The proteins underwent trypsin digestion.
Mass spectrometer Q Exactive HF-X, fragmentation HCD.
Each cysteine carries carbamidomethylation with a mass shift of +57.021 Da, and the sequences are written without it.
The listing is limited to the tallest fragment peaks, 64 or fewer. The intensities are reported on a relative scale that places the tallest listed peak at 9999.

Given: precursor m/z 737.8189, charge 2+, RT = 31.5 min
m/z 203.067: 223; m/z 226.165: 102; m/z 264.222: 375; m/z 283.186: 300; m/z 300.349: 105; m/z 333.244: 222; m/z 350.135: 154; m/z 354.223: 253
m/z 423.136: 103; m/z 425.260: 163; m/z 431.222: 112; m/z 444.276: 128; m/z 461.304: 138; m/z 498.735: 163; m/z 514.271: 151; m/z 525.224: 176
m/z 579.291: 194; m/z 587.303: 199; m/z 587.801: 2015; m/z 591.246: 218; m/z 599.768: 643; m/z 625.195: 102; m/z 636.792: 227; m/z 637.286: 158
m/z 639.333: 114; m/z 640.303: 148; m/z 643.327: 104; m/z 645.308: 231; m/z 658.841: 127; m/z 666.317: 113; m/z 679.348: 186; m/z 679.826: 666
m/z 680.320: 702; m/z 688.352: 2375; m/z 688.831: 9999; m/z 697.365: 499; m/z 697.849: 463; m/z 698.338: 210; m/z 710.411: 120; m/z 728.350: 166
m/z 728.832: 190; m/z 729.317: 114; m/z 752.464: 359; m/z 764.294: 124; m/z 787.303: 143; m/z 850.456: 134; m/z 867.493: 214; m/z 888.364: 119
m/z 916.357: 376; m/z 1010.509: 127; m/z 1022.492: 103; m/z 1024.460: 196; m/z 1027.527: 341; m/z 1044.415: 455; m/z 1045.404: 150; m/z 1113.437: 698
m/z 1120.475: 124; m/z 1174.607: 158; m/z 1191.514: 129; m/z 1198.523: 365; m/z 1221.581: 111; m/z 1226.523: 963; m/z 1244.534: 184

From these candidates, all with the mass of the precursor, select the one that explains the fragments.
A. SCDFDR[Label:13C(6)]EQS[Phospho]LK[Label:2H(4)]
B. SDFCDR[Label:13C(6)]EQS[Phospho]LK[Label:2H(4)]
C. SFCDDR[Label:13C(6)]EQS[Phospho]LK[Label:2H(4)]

Candidate B: SDFCDR[Label:13C(6)]EQS[Phospho]LK[Label:2H(4)].

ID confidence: 99%
Peak identities: 264.222 = y2, 431.222 = y3, 850.456 = y6, 636.792 = y9^2, 203.067 = b2, 350.135 = b3, 625.195 = b5, 787.303 = b6, 916.357 = b7, 1044.415 = b8, 333.244 = y3-H3PO4, 461.304 = y4-H3PO4, 752.464 = y6-H3PO4, 867.493 = y7-H3PO4, 1027.527 = y8-H3PO4, 514.271 = y8-H3PO4^2, 1174.607 = y9-H3PO4, 587.801 = y9-H3PO4^2, 645.308 = y10-H3PO4^2, 1113.437 = b9-H3PO4, 1226.523 = b10-H3PO4, 888.364 = a7, 688.831 = precursor-H3PO4^2, 729.317 = precursor-NH3^2, 423.136 = DFC internal